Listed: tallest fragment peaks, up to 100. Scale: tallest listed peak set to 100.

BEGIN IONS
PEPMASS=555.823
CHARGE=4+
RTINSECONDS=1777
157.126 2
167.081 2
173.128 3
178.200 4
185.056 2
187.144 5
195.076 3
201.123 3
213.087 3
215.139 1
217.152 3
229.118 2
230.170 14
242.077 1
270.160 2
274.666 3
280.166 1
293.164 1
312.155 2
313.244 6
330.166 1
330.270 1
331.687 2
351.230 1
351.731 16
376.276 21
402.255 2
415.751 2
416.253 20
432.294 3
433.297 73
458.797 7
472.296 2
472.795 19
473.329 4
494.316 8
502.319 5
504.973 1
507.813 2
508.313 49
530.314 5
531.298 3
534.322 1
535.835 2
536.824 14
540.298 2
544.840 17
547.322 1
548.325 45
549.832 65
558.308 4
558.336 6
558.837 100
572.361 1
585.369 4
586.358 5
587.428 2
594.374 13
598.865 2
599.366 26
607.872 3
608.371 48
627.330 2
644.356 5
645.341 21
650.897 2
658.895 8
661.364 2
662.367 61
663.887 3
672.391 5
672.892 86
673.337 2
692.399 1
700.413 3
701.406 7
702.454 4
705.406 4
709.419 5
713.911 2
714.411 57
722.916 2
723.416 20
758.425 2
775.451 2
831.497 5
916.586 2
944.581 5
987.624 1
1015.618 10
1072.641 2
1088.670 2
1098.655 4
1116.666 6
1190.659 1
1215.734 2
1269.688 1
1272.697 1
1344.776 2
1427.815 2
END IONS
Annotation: [(376.276, "y1"), (433.297, "y2"), (217.152, "y2++"), (548.325, "y3"), (274.666, "y3++"), (662.367, "y4"), (331.687, "y4++"), (775.451, "y5"), (587.428, "b1"), (702.454, "b2"), (351.731, "b2++"), (831.497, "b3"), (416.253, "b3++"), (944.581, "b4"), (472.795, "b4++"), (1015.618, "b5"), (508.313, "b5++"), (1116.666, "b6"), (558.837, "b6++"), (1215.734, "b7"), (608.371, "b7++"), (1344.776, "b8"), (672.892, "b8++"), (723.416, "b9++"), (530.314, "y3-H2O"), (531.298, "y3-NH3"), (644.356, "y4-H2O"), (645.341, "y4-NH3"), (758.425, "y5-NH3"), (1098.655, "b6-H2O"), (549.832, "b6-H2O++"), (599.366, "b7-H2O++"), (663.887, "b8-H2O++"), (1427.815, "b9-H2O"), (714.411, "b9-H2O++"), (916.586, "a4"), (987.624, "a5"), (1088.670, "a6"), (173.128, "int. TV-CO"), (187.144, "int. TI-CO"), (201.123, "int. TV"), (215.139, "int. TI"), (229.118, "int. VE"), (312.155, "int. TVE-H2O"), (330.166, "int. TVE"), (230.170, "tag ion")]
Candidate: [TMT6plex]-K[TMT6plex]DEIATVETINN[Deamidated]GK[TMT6plex]
Probability: 99%
Competing matches: n/a
Mods: a TMT 6/10/11-plex tag on the N-terminus, a TMT 6/10/11-plex tag on K1, deamidation on N12 and a TMT 6/10/11-plex tag on K14
Formula: C88[13C]12H169N20[15N]3O32
Bond coverage: 13 of 13
Taxon: Mus musculus
Observed mass: 2219.263 Da

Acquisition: The sample was prepared from Mus musculus. Experimental condition: run type: fraction series; material: liver; genotype: Hlcs floxed; time: 24 h fasted; tmt mix: eGFP-injected control and iCre-injected Hlcs liver knockout; fraction: 1. Cleavage enzyme: trypsin. Mass spectrometer: Orbitrap Fusion Lumos. Fragmentation method: HCD.